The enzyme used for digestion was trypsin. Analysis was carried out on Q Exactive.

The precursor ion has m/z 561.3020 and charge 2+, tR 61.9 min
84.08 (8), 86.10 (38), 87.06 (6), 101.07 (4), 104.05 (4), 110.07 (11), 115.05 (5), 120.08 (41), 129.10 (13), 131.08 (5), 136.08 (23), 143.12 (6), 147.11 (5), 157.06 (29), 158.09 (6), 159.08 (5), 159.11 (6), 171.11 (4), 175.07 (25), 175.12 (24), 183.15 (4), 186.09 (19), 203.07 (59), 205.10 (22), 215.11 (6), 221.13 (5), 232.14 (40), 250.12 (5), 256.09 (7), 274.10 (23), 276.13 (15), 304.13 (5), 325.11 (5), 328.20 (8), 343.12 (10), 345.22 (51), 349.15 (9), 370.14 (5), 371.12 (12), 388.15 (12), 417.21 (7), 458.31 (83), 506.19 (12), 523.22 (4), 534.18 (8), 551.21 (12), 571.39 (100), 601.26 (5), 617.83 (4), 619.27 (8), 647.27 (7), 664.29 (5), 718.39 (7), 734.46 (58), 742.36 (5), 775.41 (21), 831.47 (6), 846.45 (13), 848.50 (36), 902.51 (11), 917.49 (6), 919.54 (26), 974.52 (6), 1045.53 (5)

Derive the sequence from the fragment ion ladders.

The neutral mass of the precursor (m/z 561.3020, 2+) is 1120.589 Da.

For the y series, read from the C-terminus and start from water plus a proton (19.018):
y1 175.12: +156.10 = R
y2 232.14: +57.02 = G
y3 345.22: +113.08 = L/I
y4 458.31: +113.09 = L/I
y5 571.39: +113.08 = L/I
y6 734.46: +163.07 = Y
y7 848.50: +114.04 = N
y8 919.54: +71.04 = A
MH+ - last y ion: 202.06 = a mass that would fit D + S

Series: b; read from: N-terminus; start: a proton (1.007):
b2 203.07: +202.06 = a mass that would fit A + M, or D + S
b3 274.10: +71.03 = A
b4 388.15: +114.05 = N
b5 551.21: +163.06 = Y
b6 664.29: +113.08 = L/I

These steps get as far as [202.06 Da]ANYLLLGR, leaving the gaps open. Any L could be I.

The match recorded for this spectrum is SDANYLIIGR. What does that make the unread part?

- SD: calculated 202.059, observed 202.06
Its calculated mass is 1120.588 Da, and the precursor gives 1120.589.

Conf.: 99%
Interpreted peaks: 175.12 [y1] | 232.14 [y2] | 345.22 [y3] | 458.31 [y4] | 571.39 [y5] | 734.46 [y6] | 848.50 [y7] | 919.54 [y8] | 203.07 [b2] | 274.10 [b3] | 388.15 [b4] | 551.21 [b5] | 664.29 [b6] | 158.09 [y1-NH3] | 215.11 [y2-NH3] | 328.20 [y3-NH3] | 831.47 [y7-NH3] | 902.51 [y8-NH3] | 256.09 [b3-H2O] | 370.14 [b4-H2O] | 371.12 [b4-NH3] | 534.18 [b5-NH3] | 647.27 [b6-NH3] | 175.07 [a2] | 523.22 [a5] | 143.12 [int IG-CO] | 171.11 [int IG] | 186.09 [int AN] | 349.15 [int ANY] | 86.10 [Imm-L/I] | 87.06 [Imm-N] | 136.08 [Imm-Y]
Apparently also in the isolation window: FGAAGGEMLIR (2+), giving 205.10 [b2] | 276.13 [b3] | 718.39 [y6] | 775.41 [y7] | 846.45 [y8] | 917.49 [y9]